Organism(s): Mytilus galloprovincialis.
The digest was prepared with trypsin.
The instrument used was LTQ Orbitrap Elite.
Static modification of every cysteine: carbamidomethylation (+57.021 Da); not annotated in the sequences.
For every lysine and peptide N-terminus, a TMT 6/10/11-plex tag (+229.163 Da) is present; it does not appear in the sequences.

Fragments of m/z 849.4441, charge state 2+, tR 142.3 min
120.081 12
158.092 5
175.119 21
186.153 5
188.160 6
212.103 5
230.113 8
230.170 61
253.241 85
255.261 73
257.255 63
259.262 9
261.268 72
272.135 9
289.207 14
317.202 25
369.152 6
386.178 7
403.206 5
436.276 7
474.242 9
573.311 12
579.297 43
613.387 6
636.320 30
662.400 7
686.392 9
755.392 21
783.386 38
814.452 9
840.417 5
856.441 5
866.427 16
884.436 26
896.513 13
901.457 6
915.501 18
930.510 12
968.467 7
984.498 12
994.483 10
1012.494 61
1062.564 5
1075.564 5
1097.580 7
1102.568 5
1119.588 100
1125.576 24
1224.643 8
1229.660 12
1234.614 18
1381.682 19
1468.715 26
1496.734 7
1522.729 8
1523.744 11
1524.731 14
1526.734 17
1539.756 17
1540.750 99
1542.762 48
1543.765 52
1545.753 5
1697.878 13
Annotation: 1119.588 is y10; 1012.494 is b7; 230.170 is whole tag; 579.297 is b3; 783.386 is b5; 636.320 is b4; 884.436 is b6; 317.202 is b1; 1125.576 is b8; 175.119 is y1; 755.392 is a5; 1381.682 is y12; 1234.614 is y11; 915.501 is y8; 866.427 is b6-H2O; 289.207 is a1; 1697.878 is parent; 573.311 is y5; 984.498 is a7; 120.081 is imm F; 994.483 is b7-H2O; 272.135 is y2-NH3; 814.452 is y7; 474.242 is y4; 686.392 is y6; 230.113 is int(TQ); 1224.643 is b9; 386.178 is y3-NH3; 1097.580 is a8; 436.276 is a2; 1062.564 is y9; 1102.568 is y10-NH3; 158.092 is y1-NH3; 403.206 is y3; 856.441 is a6; 212.103 is int(TQ-H2O)
First choice: SFDGFTQIVANNR
Certainty: 99%
PTMs: only the fixed ones
Elemental formula: C72[13C]4H117N20[15N]O23
Theoretical neutral mass: 1696.8736 Da
Protein match: Cilia- and flagella-associated protein 126 (MGAL_10B037626, A0A8B6HJY0)
Residues: 34-46
Observed mass: 1696.874 Da
Order not shown by the fragments: none